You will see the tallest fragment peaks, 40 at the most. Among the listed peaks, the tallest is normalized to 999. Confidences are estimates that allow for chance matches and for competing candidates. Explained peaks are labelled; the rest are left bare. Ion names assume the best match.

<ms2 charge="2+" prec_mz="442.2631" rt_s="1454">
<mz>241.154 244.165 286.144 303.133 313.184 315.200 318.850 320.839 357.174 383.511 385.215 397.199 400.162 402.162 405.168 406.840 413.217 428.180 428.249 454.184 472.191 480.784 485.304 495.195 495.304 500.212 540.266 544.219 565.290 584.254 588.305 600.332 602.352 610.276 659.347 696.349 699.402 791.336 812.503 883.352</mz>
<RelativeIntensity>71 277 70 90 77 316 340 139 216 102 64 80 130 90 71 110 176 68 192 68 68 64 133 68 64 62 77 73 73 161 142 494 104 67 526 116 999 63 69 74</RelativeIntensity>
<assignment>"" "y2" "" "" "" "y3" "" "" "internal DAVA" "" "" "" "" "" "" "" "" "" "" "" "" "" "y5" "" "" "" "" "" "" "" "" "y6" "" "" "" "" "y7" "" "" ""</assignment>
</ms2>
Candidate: AIVDAVAPK (uncertain, 50%) or ALVDAVAPK (uncertain, 50%)

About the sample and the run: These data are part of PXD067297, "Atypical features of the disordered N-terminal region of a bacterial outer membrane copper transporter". Sample species: Caulobacter vibrioides NA1000. Conditions of this sample: strain: NA1000; medium: PYE. Protease used: trypsin. The spectra were recorded on timsTOF Pro.